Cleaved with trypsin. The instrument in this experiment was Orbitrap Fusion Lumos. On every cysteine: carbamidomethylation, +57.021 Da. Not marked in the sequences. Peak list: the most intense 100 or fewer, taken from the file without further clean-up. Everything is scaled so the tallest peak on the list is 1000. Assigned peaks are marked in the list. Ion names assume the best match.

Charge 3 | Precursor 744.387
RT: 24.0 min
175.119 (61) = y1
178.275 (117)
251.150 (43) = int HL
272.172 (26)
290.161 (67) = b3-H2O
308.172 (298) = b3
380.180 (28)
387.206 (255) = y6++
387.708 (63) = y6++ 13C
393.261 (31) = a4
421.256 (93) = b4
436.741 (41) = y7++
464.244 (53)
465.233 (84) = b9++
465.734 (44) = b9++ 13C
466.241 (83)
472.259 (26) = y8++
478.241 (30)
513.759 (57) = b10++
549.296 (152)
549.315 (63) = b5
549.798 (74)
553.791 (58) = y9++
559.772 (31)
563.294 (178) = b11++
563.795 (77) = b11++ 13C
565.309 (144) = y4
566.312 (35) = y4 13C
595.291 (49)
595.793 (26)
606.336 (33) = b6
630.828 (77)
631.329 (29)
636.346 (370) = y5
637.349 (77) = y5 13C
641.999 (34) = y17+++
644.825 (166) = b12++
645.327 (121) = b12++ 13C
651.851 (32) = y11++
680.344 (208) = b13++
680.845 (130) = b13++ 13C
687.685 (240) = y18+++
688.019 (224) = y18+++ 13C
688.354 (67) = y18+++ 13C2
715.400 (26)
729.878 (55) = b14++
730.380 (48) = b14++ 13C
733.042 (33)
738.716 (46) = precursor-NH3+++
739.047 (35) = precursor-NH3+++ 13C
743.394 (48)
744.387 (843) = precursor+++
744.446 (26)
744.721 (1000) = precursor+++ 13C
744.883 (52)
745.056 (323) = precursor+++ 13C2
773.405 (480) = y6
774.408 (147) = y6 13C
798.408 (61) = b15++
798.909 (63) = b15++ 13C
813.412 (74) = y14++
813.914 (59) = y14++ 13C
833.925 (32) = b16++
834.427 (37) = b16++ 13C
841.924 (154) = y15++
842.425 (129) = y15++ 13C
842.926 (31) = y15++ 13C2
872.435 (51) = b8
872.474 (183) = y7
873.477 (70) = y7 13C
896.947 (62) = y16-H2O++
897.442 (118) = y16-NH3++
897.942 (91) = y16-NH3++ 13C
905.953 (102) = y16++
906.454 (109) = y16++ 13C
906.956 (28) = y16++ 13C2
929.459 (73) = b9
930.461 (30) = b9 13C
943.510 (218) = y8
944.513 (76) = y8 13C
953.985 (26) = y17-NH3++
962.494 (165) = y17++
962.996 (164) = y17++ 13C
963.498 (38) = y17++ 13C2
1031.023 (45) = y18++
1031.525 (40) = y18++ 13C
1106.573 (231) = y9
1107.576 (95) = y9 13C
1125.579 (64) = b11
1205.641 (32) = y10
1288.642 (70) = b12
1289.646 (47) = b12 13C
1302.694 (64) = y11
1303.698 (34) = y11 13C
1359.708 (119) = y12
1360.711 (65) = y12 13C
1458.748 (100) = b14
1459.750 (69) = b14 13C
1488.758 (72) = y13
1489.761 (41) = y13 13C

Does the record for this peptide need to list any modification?
Nope.

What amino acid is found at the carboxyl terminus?
The residue is arginine (R).

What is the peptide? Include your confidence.
AVHLQGHEGPVYAVHAVYQR (0.99)